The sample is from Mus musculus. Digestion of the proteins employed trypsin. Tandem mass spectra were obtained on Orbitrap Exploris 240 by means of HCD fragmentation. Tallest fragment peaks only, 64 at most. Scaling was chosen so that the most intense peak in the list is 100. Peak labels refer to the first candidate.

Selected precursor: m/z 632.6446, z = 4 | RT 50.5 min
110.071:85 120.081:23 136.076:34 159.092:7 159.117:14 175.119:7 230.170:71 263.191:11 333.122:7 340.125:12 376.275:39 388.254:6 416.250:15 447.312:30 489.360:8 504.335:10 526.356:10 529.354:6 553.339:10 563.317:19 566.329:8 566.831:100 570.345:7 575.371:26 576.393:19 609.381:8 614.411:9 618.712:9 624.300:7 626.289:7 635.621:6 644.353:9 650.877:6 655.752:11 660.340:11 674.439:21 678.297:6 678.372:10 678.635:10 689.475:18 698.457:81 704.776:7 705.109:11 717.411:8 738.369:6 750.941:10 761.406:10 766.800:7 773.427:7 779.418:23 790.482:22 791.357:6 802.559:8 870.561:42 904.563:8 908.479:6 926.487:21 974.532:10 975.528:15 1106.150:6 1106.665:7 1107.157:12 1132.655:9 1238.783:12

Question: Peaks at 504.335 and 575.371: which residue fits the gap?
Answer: The residue mass of alanine (A) is 71.037, which matches the gap of 71.036.

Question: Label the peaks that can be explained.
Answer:
376.275 → y1
504.335 → y2
575.371 → y3
674.439 → y4
870.561 → y6
614.411 → y7(2+)
698.457 → y9(2+)
655.752 → y12(3+)
704.776 → y13(3+)
416.250 → b1
563.317 → b2
1132.655 → b5
566.831 → b5(2+)
650.877 → b7(2+)
553.339 → b8(3+)
618.712 → b10(3+)
388.254 → a1
526.356 → int(PAK[TMT6plex])
570.345 → int(PK[TMT6plex]D)
717.411 → int(FPK[TMT6plex]D)
120.081 → immonium F
159.092 → immonium W
230.170 → tag ion
705.109 → y13(3+) 13C

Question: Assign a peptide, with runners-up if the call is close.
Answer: [TMT6plex]-WFPK[TMT6plex]DPAK[TMT6plex]PVVAQK[TMT6plex], confident, 99%

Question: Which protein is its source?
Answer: CDGSH iron-sulfur domain-containing protein 3, mitochondrial (Cisd3, B1AR13), residues 41 to 54.

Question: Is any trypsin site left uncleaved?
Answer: Missed cleavages: 1; C-terminal to K4.

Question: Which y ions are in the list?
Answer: y1, y2, y3, y4, y6, y7, y9, y12 and y13.